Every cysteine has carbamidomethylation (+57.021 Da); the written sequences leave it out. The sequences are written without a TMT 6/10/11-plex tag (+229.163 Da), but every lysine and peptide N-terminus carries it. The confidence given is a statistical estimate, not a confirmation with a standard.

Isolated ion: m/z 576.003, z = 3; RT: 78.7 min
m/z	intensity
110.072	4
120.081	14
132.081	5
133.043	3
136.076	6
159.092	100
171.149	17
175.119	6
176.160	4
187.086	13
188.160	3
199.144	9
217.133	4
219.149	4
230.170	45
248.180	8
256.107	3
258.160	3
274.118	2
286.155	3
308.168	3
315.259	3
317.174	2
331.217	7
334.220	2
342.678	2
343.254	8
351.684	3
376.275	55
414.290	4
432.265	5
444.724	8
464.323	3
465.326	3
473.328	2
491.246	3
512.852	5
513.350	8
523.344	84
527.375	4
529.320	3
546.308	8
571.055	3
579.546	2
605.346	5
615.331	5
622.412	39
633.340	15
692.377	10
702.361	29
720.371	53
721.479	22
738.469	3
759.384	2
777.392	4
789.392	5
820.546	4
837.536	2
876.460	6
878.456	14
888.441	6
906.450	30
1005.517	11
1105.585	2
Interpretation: TTNSSWVVVFK
Confidence: very high
Alternatives: none
Mods: only the fixed ones
Elemental formula: C75[13C]8H130N16[15N]2O21
Matched intensity: 79%
Bond coverage: 10 of 10
Source protein: Phosphatidylinositol-binding clathrin assembly protein (Picalm, Q7M6Y3)
Position in protein: 67-77
Protein's organism: Mus musculus
Residues the ladder does not order: none
Peak labels:
mz,ion
376.28,y1
523.34,y2
622.41,y3
721.48,y4
820.55,y5
331.22,b1
432.27,b2
546.31,b3
633.34,b4
720.37,b5
906.45,b6
1005.52,b7
615.33,b4-18
702.36,b5-18
888.44,b6-18
605.35,a4
692.38,a5
878.46,a6
171.15,internal-VV-28
199.14,internal-VV
256.11,internal-SW-18
258.16,internal-WV-28
274.12,internal-SW
286.16,internal-WV
120.08,imm(F)
159.09,imm(W)
230.17,cleaved tag

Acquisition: Sample origin: Mus musculus. Recorded for this sample: material: CD4+ T cell blasts; extract: streptavidin affinity purification; mixed: p110δ-AviTag vs control pull-down, unstimulated vs TCR-stimulated. Proteolysis: trypsin. Note that the data were acquired on Q Exactive Plus with HCD fragmentation.